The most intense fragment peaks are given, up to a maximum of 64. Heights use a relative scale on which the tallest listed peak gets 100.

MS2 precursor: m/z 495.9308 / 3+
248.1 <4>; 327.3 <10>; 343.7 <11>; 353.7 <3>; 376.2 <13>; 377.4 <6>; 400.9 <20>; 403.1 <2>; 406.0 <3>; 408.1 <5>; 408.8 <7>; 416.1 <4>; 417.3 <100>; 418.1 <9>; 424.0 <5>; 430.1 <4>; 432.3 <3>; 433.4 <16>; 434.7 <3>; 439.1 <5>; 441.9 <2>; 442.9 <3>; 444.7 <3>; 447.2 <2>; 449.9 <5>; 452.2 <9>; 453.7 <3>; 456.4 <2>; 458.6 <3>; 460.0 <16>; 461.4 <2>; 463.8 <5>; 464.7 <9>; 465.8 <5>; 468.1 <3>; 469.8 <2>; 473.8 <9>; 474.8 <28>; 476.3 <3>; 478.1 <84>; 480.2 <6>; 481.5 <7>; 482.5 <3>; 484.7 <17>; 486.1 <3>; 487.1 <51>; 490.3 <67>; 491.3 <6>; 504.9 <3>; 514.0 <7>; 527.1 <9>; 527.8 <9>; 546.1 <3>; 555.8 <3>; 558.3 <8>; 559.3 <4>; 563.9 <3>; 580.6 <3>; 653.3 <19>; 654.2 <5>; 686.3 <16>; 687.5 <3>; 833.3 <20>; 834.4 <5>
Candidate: (tmt)-EAQQM(ox)YGGK(tmt) [0.99]
Mods: a TMT 6/10/11-plex tag on the N-terminus, oxidation on M5 and a TMT 6/10/11-plex tag on K9; Molecular formula: C58[13C]8H106N14[15N]2O20S; Precursor error: +0.4 ppm; Explained intensity: 48%; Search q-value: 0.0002; Protein match: Prostaglandin E synthase 2 (Ptges2, Q8BWM0); Organism: Mus musculus; Precursor neutral mass: 1484.771 Da; Residues the ladder does not order: E1-A2
Assigned peaks: 327.3 (y(4)++), 343.7 (b(4)++), 376.2 (y(1)), 400.9 (y(5)++), 417.3 (b(5)++), 430.1 (b(2)), 433.4 (y(2)), 464.7 (y(6)++), 490.3 (y(3)), 491.3 (y(3) 13C), 527.1 (b(7)++), 558.3 (b(3)), 559.3 (b(3) 13C), 653.3 (y(4)), 654.2 (y(4) 13C), 686.3 (b(4)), 833.3 (b(5)), 834.4 (b(5) 13C)

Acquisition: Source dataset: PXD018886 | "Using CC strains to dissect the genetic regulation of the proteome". Organism of origin: Mus musculus. Recorded for this sample: material: liver; strain: Collaborative Cross inbred strains (mixed); mixed: 10 Collaborative Cross mice of both sexes plus pooled reference channel. The digesting enzyme was trypsin. Spectra were acquired by CID fragmentation; the instrument was Orbitrap Fusion Lumos. Low-resolution MS/MS; allow 0.5 m/z on fragment masses.